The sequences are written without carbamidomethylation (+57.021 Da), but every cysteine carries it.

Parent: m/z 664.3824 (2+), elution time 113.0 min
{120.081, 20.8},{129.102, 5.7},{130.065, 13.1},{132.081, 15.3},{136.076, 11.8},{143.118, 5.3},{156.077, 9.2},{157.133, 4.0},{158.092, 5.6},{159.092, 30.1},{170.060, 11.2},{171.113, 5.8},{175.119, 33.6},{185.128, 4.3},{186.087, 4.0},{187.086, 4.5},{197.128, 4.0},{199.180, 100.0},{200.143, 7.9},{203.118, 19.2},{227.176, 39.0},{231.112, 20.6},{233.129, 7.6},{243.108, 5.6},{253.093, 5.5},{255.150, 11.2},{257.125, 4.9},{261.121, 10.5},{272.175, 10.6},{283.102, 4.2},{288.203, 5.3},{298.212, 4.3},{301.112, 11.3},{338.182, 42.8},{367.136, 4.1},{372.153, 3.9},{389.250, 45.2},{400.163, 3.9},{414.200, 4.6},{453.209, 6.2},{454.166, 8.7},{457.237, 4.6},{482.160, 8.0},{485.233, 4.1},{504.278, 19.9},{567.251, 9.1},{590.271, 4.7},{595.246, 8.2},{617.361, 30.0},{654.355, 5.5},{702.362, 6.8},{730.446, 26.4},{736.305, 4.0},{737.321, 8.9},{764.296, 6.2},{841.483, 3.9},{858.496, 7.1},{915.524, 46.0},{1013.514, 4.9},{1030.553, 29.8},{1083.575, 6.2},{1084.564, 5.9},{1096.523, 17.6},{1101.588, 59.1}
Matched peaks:
m/z 175.12: y(1) +R
m/z 288.20: y(2) +L
m/z 389.25: y(3) +T
m/z 504.28: y(4) +D
m/z 617.36: y(5) +L
m/z 730.45: y(6) +L
m/z 858.50: y(7) +Q
m/z 915.52: y(8) +G
m/z 1030.55: y(9) +N[Deamidated]
m/z 1101.59: y(10) +A
m/z 227.18: b(2) +II
m/z 298.21: b(3) +A
m/z 158.09: y(1)-NH3
m/z 841.48: y(7)-NH3
m/z 1083.58: y(10)-H2O
m/z 1084.56: y(10)-NH3
m/z 199.18: a(2)
m/z 157.13: IA-CO internal
m/z 185.13: IA internal
m/z 186.09: GQ internal
m/z 301.11: N[Deamidated]GQ internal
m/z 372.15: AN[Deamidated]GQ internal
m/z 414.20: N[Deamidated]GQL internal
Sequence: IIAN[Deamidated]GQLLDTLR
Reliability: confident, 99%
Elemental formula: C58H102N16O19
Theoretical neutral mass: 1326.7507 Da
Precursor mass error: -0.4 ppm
Backbone bonds with an ion: 10 of 11
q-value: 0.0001
Protein match: Phosphoenolpyruvate carboxylase (ppc, B4F183)
Observed mass: 1326.750 Da
Stretches of unproven order: none

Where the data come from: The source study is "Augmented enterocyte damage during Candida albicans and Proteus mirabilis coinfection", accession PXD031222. Organisms in this study: Candida albicans and Proteus mirabilis HI4320. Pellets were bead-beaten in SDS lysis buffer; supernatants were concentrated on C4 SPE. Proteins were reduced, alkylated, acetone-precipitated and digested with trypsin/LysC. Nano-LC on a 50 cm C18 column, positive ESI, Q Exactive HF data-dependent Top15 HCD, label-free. Sample details: strain: HI4320; medium: KBM cell culture medium; treatment: none (unconditioned medium); time: 5 h. Cleavage enzyme: trypsin. Instrument of acquisition: Q Exactive HF.